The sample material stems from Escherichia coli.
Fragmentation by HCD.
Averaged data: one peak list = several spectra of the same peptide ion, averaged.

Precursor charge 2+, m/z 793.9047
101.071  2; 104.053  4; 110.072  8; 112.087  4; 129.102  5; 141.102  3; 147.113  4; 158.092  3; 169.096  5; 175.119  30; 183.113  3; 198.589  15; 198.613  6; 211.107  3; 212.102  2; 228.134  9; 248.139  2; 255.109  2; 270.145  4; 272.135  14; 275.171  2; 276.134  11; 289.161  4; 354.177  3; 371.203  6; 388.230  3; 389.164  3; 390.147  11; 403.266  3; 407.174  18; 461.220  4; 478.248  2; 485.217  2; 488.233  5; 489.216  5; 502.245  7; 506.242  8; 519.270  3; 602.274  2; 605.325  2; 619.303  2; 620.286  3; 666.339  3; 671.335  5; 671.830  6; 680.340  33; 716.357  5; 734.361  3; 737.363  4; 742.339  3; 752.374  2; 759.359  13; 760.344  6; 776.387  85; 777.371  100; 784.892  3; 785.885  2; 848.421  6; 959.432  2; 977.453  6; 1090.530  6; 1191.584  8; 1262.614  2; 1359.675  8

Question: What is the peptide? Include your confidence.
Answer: LNPATLENESDKQK
Confidence in the match: secure

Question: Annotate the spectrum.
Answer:
| m/z | ion |
|---|---|
| 680.340 | y12 2+ |
| 228.134 | b2 |
| 1359.675 | y12 |
| 1191.584 | y10 |
| 671.830 | y12-NH3 2+ |
| 977.453 | y8 |
| 1090.530 | y9 |
| 671.335 | y12-H2O 2+ |
| 129.102 | y1-H2O |
| 716.357 | y6-H2O |
| 270.145 | internal PAT |
| 737.363 | y13 2+ |
| 147.113 | y1 |
| 784.892 | prec-H2O 2+ |
| 403.266 | y3 |
| 734.361 | y6 |
| 211.107 | b2-NH3 |
| 1262.614 | y11 |
| 605.325 | y5 |
| 275.171 | y2 |
| 101.071 | Imm-Q |

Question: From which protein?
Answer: Probable dehydratase YbiW (ybiW, P75793), residues 727 to 740.

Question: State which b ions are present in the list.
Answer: b2.

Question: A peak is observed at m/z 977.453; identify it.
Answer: m/z: 977.453 | Ion: y8 | Description: the last 8 residues (ENESDKQK), charge 1+